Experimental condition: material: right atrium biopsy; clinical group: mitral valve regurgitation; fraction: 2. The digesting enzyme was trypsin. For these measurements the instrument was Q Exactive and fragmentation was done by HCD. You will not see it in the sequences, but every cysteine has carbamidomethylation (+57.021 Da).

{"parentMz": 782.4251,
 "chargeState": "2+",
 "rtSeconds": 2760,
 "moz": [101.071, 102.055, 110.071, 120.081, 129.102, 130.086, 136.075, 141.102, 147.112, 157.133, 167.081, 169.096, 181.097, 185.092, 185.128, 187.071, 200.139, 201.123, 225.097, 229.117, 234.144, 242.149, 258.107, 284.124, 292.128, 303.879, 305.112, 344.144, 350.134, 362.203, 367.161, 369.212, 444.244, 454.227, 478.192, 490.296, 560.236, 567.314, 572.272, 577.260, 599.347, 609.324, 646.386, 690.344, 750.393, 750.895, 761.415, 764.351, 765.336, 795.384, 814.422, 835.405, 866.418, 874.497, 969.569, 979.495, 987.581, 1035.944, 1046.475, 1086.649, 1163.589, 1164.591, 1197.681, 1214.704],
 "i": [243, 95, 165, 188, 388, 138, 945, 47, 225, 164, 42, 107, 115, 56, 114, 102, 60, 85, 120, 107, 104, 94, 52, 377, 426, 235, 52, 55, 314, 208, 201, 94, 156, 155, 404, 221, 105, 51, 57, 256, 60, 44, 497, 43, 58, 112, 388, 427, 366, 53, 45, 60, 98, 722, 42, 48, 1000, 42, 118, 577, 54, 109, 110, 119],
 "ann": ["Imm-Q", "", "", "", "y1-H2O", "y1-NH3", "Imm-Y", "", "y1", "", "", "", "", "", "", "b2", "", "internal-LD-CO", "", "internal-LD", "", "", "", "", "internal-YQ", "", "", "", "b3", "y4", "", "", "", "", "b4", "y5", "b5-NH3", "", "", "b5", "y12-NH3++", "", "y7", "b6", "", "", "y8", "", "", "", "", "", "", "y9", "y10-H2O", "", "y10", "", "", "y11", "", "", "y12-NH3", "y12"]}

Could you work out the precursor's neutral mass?
From (m/z − 1.00728) × 2 we get 1562.836 Da.

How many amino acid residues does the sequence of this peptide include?
A total of 15 residues.

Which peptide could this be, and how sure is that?
DAYQVILDGVKGGTK
Match confidence: confident

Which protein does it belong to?
Apoptosis inhibitor 5 (API5, Q9BZZ5), residues 26 to 40.